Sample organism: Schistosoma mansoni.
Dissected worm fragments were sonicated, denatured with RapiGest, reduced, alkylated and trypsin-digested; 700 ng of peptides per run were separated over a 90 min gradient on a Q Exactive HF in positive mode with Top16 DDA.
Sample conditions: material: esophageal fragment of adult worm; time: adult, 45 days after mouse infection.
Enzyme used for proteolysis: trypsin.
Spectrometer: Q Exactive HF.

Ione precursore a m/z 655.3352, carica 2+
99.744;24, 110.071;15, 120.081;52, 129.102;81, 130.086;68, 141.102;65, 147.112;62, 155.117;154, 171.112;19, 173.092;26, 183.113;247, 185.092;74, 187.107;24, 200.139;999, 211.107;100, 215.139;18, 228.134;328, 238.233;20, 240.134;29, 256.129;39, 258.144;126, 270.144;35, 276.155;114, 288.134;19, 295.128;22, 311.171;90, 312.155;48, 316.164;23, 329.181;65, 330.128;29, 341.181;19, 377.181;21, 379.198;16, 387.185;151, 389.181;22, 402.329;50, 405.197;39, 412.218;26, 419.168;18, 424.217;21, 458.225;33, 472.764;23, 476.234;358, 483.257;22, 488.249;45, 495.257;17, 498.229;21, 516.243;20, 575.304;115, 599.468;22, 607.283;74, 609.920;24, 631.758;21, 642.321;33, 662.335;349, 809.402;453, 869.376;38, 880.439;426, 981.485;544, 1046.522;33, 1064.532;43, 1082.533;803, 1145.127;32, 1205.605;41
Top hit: NLTTAFSVAEEK (very strong, 99%)
Chemical formula: C57H92N14O21 | Theoretical neutral mass: 1308.6561 Da | Share of listed intensity explained: 80% | Bonds covered: 10 of 11 | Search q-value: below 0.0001 | Taxon: Schistosoma mansoni | Stretches of unproven order: N1-L2
Assignments: 200.139 is a(2), 1082.533 is y(10), 981.485 is y(9), 809.402 is y(7), 880.439 is y(8), 476.234 is y(4), 662.335 is y(6), 228.134 is b(2), 387.185 is y(3)-H2O, 258.144 is y(2)-H2O, 575.304 is y(5), 276.155 is y(2), 211.107 is b(2)-NH3, 311.171 is b(3)-H2O, 129.102 is y(1)-H2O, 130.086 is y(1)-NH3, 329.181 is b(3), 147.112 is y(1), 120.081 is imm F, 312.155 is b(3)-NH3, 1064.532 is y(10)-H2O, 405.197 is y(3), 458.225 is y(4)-H2O, 330.128 is int. AEE, 173.092 is int. TA, 412.218 is b(4)-H2O, 187.107 is int. SV, 483.257 is b(5)-H2O, 171.112 is int. VA, 215.139 is int. LT